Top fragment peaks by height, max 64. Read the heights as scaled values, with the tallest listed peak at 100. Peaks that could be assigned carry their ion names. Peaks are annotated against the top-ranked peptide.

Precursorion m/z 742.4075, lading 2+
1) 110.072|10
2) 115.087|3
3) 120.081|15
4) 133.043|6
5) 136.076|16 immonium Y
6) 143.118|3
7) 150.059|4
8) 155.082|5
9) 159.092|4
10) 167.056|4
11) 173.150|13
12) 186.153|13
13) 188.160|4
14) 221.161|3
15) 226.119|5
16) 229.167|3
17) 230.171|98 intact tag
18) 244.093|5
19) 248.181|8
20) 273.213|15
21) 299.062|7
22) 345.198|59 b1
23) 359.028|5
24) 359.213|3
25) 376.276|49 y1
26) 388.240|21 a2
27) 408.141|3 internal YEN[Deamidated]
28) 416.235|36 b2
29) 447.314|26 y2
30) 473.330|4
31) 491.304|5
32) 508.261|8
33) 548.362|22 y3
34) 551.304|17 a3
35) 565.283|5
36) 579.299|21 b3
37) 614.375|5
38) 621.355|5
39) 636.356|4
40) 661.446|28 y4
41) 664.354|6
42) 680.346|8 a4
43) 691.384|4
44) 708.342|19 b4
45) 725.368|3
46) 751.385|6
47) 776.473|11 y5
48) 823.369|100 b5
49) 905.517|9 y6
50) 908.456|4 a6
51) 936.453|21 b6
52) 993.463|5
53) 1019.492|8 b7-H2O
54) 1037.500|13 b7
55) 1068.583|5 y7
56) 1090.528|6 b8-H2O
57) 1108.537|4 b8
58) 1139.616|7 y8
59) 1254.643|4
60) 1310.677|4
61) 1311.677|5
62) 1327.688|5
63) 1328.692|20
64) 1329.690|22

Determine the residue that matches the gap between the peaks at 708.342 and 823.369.
Delta = 115.027; match: asparagine (N) with deamidation (residue mass 115.027).

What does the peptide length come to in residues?
Its length is 9 residues.

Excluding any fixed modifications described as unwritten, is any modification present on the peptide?
Yes. Modification(s): a TMT 6/10/11-plex tag on the N-terminus, deamidation on N5 and a TMT 6/10/11-plex tag on K9.

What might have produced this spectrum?
[TMT6plex]-DAYEN[Deamidated]LTAK[TMT6plex] (near certain)